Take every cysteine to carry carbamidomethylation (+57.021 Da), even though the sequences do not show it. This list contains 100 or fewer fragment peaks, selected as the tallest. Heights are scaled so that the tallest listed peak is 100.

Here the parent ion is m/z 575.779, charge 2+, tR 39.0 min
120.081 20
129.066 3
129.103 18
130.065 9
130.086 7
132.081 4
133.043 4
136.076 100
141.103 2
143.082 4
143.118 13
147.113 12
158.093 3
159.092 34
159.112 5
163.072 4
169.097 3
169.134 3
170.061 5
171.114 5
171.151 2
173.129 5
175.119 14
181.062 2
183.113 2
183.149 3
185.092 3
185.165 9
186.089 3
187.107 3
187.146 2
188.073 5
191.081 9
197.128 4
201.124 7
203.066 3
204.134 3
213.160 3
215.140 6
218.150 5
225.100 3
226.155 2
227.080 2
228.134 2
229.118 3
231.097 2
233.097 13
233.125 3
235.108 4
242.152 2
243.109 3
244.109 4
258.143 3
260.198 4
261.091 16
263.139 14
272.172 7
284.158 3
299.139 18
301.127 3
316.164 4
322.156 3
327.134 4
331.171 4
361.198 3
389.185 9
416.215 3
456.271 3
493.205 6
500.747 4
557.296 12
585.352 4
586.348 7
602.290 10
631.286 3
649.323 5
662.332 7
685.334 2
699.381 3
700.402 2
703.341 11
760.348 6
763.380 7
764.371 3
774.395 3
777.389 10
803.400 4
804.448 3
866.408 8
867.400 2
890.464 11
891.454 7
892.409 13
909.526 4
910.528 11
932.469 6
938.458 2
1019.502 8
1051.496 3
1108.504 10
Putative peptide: MEIQEMQ[+0.9840]LK
Probability: 70%
Competing matches: MELQEMQ[+0.9840]LK [15%]
Marked peaks (first sequence): 129.103 [y1-H2O], 130.086 [y1-NH3], 147.113 [y1], 233.097 [a2], 260.198 [y2], 261.091 [b2], 316.164 [y5-H2O++], 631.286 [b5], 649.323 [y5], 760.348 [y6-NH3], 777.389 [y6], 890.464 [y7], 1019.502 [y8]

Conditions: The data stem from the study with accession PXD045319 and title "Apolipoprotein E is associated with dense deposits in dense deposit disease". The biological source of the sample is Homo sapiens. Recorded for this sample: material: laser-microdissected glomeruli (FFPE kidney biopsy). Proteins were digested with trypsin.